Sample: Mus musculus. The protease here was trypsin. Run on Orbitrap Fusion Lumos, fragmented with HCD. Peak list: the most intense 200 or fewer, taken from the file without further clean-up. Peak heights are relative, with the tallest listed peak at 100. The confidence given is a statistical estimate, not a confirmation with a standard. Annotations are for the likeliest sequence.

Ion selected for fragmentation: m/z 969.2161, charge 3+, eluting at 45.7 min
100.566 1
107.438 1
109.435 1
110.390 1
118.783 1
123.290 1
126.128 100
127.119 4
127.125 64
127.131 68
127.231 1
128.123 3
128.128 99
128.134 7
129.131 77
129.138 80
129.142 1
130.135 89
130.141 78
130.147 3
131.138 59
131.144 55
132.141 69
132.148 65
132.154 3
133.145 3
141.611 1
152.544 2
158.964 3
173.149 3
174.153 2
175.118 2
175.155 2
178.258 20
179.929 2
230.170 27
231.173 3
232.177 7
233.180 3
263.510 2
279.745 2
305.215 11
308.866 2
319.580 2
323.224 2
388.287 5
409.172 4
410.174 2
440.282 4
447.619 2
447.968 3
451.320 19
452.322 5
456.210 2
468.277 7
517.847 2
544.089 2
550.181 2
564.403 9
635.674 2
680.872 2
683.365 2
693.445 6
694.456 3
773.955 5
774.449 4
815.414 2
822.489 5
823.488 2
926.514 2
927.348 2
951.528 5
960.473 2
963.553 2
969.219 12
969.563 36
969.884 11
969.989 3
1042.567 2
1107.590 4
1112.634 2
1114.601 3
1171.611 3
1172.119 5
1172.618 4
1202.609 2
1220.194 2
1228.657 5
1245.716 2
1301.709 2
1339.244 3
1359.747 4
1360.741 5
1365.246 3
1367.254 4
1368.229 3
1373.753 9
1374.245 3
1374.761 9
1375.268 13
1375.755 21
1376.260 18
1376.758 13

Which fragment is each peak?
451.320: y1
564.403: y2
693.445: y3
822.489: y4
951.528: y5
1114.601: y6
773.955: y7(2+)
468.277: b1
683.365: b3
1359.747: b6
1042.567: b9(2+)
1171.611: b11(2+)
440.282: a1
963.553: parent-NH3(3+)
969.219: parent(3+)
305.215: whole tag
126.128: reporter ion
127.119: reporter ion
127.125: reporter ion
127.131: reporter ion
128.123: reporter ion
128.128: reporter ion
128.134: reporter ion
129.131: reporter ion
129.138: reporter ion
129.142: reporter ion
130.135: reporter ion
130.141: reporter ion
130.147: reporter ion
131.138: reporter ion
131.144: reporter ion
132.141: reporter ion
132.148: reporter ion
132.154: reporter ion
133.145: reporter ion
452.322: y1 iso1
823.488: y4 iso1
1172.119: b11(2+) iso1
1172.618: b11(2+) iso2
1360.741: b6 iso1

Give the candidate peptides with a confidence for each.
[TMTpro]-YSQK[TMTpro]EDK[TMTpro]YEEEIK[TMTpro]
Confidence: confident

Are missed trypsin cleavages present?
Missed cleavage count: 2; located after K4 and K7.

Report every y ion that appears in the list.
y1, y2, y3, y4, y5, y6 and y7.